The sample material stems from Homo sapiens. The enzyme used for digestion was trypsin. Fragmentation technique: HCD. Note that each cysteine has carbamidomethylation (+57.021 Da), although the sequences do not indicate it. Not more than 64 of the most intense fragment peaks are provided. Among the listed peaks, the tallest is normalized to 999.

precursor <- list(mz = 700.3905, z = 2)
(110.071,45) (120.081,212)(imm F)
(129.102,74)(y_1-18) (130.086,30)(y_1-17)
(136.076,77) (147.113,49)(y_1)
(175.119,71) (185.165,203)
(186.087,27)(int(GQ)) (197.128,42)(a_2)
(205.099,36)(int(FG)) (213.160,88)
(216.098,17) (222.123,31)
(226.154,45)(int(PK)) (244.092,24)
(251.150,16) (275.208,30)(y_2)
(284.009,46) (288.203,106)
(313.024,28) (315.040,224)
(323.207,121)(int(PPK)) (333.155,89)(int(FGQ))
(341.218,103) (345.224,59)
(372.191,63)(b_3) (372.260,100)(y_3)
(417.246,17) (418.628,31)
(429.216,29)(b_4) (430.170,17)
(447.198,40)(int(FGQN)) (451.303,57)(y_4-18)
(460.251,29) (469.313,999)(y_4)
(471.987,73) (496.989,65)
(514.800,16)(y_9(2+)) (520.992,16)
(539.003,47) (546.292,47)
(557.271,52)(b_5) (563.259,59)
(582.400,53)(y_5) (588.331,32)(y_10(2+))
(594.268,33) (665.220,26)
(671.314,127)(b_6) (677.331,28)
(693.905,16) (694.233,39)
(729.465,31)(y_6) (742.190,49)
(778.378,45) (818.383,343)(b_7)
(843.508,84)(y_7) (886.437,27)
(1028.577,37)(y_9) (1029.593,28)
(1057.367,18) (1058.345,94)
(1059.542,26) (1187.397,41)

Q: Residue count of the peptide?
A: Its length is 12 residues.

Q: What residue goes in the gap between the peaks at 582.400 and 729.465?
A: It works out to 147.065, which fits phenylalanine (F) (residue mass 147.068).

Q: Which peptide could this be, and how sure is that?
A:
1. (pyro)-QIFGQNFIPPKK (high)

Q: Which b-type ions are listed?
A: b3, b4, b5, b6 and b7.

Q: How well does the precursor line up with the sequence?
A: With a calculated m/z of 700.3903, the error comes to +0.3 ppm.

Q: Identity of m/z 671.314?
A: m/z: 671.314 | Ion: b_6 | Description: the first 6 residues (QIFGQN), charge 1+